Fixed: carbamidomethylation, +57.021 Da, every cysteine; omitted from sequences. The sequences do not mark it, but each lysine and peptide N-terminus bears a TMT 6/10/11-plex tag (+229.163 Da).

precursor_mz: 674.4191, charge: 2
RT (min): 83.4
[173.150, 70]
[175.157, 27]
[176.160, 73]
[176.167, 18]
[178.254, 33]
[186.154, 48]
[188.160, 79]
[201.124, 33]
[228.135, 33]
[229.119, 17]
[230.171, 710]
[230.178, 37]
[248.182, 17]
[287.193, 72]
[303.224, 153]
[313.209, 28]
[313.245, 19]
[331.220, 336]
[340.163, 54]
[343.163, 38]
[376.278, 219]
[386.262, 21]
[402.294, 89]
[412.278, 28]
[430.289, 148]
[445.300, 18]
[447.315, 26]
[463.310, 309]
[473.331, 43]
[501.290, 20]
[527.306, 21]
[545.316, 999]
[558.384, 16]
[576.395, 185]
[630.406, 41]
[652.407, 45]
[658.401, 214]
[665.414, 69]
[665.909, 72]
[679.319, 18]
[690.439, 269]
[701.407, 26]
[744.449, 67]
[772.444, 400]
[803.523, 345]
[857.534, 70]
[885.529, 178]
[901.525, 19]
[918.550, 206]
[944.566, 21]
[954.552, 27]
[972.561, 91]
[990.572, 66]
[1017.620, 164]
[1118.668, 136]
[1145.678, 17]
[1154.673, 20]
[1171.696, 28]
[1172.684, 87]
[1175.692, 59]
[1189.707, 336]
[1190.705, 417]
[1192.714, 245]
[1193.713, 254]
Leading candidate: TVDINLSK
Reliability: high
Other contenders: none close
PTMs: only the fixed ones
Calculated mass: 1346.8175 Da
Mass error: +4.5 ppm
Taxon: Desulfitobacterium hafniense
Observed mass: 1346.824 Da
Order not shown by the fragments: none
Explained peaks:
| m/z | ion |
|---|---|
| 201.124 | internal LS |
| 228.135 | internal IN |
| 229.119 | internal DI |
| 230.171 | intact tag |
| 303.224 | a1 |
| 331.220 | b1 |
| 343.163 | internal DIN |
| 376.278 | y1 |
| 402.294 | a2 |
| 412.278 | b2-H2O |
| 430.289 | b2 |
| 445.300 | y2-H2O |
| 463.310 | y2 |
| 527.306 | b3-H2O |
| 545.316 | b3 |
| 558.384 | y3-H2O |
| 576.395 | y3 |
| 630.406 | a4 |
| 658.401 | b4 |
| 665.414 | precursor-H2O(2+) |
| 665.909 | precursor-NH3(2+) |
| 690.439 | y4 |
| 744.449 | a5 |
| 772.444 | b5 |
| 803.523 | y5 |
| 857.534 | a6 |
| 885.529 | b6 |
| 901.525 | y6-NH3 |
| 918.550 | y6 |
| 944.566 | a7 |
| 954.552 | b7-H2O |
| 972.561 | b7 |
| 1017.620 | y7 |

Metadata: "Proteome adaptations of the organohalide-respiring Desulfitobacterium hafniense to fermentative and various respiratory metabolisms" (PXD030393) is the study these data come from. Sample: Desulfitobacterium hafniense DCB-2. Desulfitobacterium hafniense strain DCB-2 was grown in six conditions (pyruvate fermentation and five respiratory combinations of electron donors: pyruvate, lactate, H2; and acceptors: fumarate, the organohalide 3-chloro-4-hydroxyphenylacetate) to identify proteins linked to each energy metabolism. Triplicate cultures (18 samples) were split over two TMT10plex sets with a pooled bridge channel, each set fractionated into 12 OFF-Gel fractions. Sample details: strain: DCB-2; material: cells; extract: OFF-Gel peptide fraction; fraction: 06. Cleavage enzyme: trypsin. Precursors were fragmented using HCD; instrument: Orbitrap Fusion Lumos.